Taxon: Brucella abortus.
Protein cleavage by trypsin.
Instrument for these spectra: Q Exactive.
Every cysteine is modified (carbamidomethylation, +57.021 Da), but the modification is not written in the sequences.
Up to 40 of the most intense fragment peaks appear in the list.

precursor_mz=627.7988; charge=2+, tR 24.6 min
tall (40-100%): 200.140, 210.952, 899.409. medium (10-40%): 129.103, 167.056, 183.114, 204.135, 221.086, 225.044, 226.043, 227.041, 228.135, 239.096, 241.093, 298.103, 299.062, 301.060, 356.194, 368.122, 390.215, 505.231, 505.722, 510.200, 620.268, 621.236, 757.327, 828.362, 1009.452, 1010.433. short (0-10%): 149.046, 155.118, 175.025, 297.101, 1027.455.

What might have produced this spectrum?
1. NLQAAHDDWGK (prob. 0.99)

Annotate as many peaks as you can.
200.140  a2
899.409  y8
828.362  y7
1010.433  y9-NH3
390.215  y3
228.135  b2
757.327  y6
129.103  y1-H2O
356.194  b3
505.722  y9-NH3^2
204.135  y2
620.268  y5
1009.452  y9-H2O
368.122  int HDD
1027.455  y9

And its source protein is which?
Porin Omp2b (omp2b, Q44619), residues 302 to 312 (shared; other genes: 1).

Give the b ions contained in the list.
b2 and b3.